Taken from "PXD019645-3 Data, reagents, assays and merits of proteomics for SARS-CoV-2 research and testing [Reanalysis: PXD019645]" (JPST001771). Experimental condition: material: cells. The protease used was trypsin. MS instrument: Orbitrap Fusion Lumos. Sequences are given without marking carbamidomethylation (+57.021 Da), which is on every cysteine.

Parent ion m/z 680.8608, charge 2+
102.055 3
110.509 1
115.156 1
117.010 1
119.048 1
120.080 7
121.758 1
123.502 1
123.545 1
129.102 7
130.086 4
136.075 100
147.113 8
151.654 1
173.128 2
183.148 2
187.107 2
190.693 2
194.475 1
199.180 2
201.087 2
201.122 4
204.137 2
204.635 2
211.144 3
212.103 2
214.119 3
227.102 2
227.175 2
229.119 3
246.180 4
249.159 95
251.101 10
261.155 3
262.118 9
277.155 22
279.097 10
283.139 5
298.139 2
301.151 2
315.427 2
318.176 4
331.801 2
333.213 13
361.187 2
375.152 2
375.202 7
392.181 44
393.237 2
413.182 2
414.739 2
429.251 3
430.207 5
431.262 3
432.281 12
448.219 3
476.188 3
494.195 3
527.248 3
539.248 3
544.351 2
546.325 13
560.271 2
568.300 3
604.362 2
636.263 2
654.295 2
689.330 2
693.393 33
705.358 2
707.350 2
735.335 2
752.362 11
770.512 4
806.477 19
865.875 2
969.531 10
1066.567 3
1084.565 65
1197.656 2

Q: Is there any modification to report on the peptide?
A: No, nothing to report.

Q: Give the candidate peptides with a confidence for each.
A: YIDYIFNVSVK [near certain, 99%]

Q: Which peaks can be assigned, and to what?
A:
  136.075 imm Y
  249.159 a(2)
  1084.565 y(9)
  392.181 b(3)
  693.393 y(6)
  277.155 b(2)
  806.477 y(7)
  333.213 y(3)
  546.325 y(5)
  432.281 y(4)
  251.101 internal DY-CO
  279.097 internal DY
  969.531 y(8)
  262.118 internal FN
  147.113 y(1)
  129.102 y(1)-H2O
  375.202 internal IFN
  120.080 imm F
  283.139 internal NVS-H2O
  130.086 y(1)-NH3
  201.122 internal ID-CO
  246.180 y(2)
  448.219 internal FNVS
  229.119 internal ID
  214.119 internal NV
  539.248 internal DYIF
  361.187 internal FNV
  301.151 internal NVS
  187.107 internal VS
  1197.656 y(10)

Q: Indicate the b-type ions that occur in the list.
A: b2 and b3.

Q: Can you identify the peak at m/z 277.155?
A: The peak at m/z 277.155 is b(2): the first 2 residues (YI), charge 1+.

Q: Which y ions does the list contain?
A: y1, y2, y3, y4, y5, y6, y7, y8, y9 and y10.

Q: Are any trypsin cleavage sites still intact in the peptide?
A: None were missed.